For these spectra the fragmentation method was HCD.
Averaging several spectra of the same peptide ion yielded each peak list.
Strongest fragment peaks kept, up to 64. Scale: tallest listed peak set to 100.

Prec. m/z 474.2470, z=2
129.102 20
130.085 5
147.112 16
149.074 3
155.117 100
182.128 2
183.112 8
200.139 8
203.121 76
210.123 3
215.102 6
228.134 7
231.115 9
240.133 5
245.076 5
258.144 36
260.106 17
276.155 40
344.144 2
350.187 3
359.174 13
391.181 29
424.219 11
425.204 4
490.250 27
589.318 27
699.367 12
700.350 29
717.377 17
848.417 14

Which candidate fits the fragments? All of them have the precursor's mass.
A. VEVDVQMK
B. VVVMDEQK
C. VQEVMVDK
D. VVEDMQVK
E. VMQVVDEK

E
The number of matched b and y ions is 2 for A, 2 for B, 3 for C, 2 for D and 9 for E.

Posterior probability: 99%
Ion assignments:
mz,ion
147.112,y_1
276.155,y_2
391.181,y_3
490.250,y_4
589.318,y_5
717.377,y_6
848.417,y_7
231.115,b_2
359.174,b_3
129.102,y_1-H2O
130.085,y_1-NH3
258.144,y_2-H2O
699.367,y_6-H2O
700.350,y_6-NH3
350.187,y_6-H2O^2
203.121,a_2
200.139,internal-QV-CO
215.102,internal-VD
228.134,internal-QV
245.076,internal-DE
260.106,internal-MQ
344.144,internal-VDE